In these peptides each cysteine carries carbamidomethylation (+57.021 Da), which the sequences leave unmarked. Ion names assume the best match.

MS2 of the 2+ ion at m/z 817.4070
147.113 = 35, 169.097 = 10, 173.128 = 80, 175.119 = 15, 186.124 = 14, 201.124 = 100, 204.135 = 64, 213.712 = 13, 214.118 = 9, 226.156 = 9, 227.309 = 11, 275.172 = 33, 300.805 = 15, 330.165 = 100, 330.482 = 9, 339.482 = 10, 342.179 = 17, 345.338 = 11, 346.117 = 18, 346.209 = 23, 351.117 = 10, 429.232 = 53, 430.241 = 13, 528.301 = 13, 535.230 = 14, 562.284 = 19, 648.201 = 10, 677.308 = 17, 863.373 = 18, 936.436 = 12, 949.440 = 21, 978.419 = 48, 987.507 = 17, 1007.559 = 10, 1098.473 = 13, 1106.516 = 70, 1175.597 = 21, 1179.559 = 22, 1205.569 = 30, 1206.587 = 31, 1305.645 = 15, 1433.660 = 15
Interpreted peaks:
330.165: b3
201.124: b2
173.128: a2
1106.516: y10
204.135: y2
429.232: b4
978.419: y9
147.113: y1
275.172: y3
1205.569: y11
346.209: y4
562.284: y6
677.308: y7
186.124: y2-H2O
528.301: b5
ID: SLEVVKDWDSEAAGK
Conf.: confident, 99%
Modifications: none | Elemental formula: C71H112N18O26 | Theoretical neutral mass: 1632.7995 Da | Error: -0.0 ppm | From protein: Cordon-bleu WH2 repeat protein-like 1 (Cobll1, A0ABK0LX00) | Species: Rattus norvegicus | Observed mass: 1632.799 Da | Stretches of unproven order: S1-L2, D7-W8, S10-E11

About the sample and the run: The sample was obtained from Rattus norvegicus. Experimental condition: strain: Sprague-Dawley; material: liver; treatment: none (standard diet alone); dose: 0 mg/kg body weight; medium: standard diet; time: 12 weeks. Enzymatic digestion was performed using trypsin. Fragmentation was carried out by HCD, with Q Exactive as the instrument.